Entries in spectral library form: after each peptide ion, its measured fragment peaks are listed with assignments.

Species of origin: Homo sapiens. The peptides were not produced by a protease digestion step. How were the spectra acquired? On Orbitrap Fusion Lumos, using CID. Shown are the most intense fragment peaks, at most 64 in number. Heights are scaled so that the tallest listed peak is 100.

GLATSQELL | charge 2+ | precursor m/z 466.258
mass: 151.074 i: 9
mass: 151.081 i: 3
mass: 173.092 i: 5
mass: 178.245 i: 6
mass: 178.252 i: 61
mass: 178.262 i: 99
mass: 178.269 i: 6
mass: 182.082 i: 2
mass: 202.108 i: 3
mass: 217.082 i: 4
mass: 242.150 i: 2 id: b3
mass: 243.134 i: 5
mass: 245.187 i: 10 id: y2
mass: 247.145 i: 2
mass: 284.684 i: 2
mass: 304.187 i: 25
mass: 316.152 i: 3
mass: 325.166 i: 2
mass: 343.198 i: 23 id: b4
mass: 343.713 i: 3
mass: 356.220 i: 6 id: y3-H2O
mass: 364.224 i: 7
mass: 374.229 i: 20 id: y3
mass: 387.188 i: 7
mass: 391.707 i: 13
mass: 393.754 i: 3
mass: 400.712 i: 19
mass: 407.751 i: 15
mass: 432.246 i: 66
mass: 443.689 i: 3
mass: 444.183 i: 2
mass: 448.085 i: 3
mass: 448.124 i: 6
mass: 448.218 i: 3
mass: 448.254 i: 10
mass: 448.747 i: 5
mass: 449.117 i: 25
mass: 449.150 i: 6
mass: 449.243 i: 2
mass: 472.278 i: 2
mass: 478.977 i: 2
mass: 482.262 i: 5
mass: 500.273 i: 67
mass: 502.288 i: 3 id: y4
mass: 545.331 i: 8
mass: 558.290 i: 22 id: b6
mass: 568.356 i: 12
mass: 578.655 i: 3
mass: 589.320 i: 24 id: y5
mass: 628.332 i: 39
mass: 670.414 i: 2
mass: 687.334 i: 20 id: b7
mass: 690.368 i: 8 id: y6
mass: 697.426 i: 3
mass: 715.427 i: 9
mass: 748.362 i: 4
mass: 749.317 i: 10
mass: 761.408 i: 2 id: y7
mass: 766.362 i: 6
mass: 782.406 i: 13 id: b8-H2O
mass: 783.393 i: 6 id: b8-NH3
mass: 799.460 i: 8
mass: 800.416 i: 100 id: b8
mass: 814.498 i: 14
Estimated confidence: 99%